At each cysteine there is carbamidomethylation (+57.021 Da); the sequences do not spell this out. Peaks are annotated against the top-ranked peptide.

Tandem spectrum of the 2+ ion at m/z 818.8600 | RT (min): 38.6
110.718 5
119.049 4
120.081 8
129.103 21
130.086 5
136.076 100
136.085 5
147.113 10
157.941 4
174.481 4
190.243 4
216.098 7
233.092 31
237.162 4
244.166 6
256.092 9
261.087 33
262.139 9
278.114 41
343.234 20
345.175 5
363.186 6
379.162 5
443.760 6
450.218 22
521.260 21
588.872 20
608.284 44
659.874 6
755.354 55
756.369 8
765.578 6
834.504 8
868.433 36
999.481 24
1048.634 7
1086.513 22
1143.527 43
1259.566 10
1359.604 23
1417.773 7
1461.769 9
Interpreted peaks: 147.113 -> y1 +K | 262.139 -> y2 +D | 363.186 -> y3 +T | 450.218 -> y4 +S | 521.260 -> y5 +A | 608.284 -> y6 +S | 755.354 -> y7 +F | 868.433 -> y8 +L | 999.481 -> y9 +M | 1086.513 -> y10 +S | 1143.527 -> y11 +G | 1359.604 -> y13 +TD | 278.114 -> b2 +YN | 379.162 -> b3 +T | 129.103 -> y1-H2O | 130.086 -> y1-NH3 | 345.175 -> y3-H2O | 261.087 -> b2-NH3 | 216.098 -> int(NT) | 120.081 -> imm F | 136.076 -> imm Y
Best match: YNTDGSMLFSASTDK (secure)
Intensity explained: 75%; Bond coverage: 13 of 14; Protein's organism: Homo sapiens; Measured neutral mass: 1635.705 Da

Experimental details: Sample source (organism): Homo sapiens. The method of fragmentation was HCD.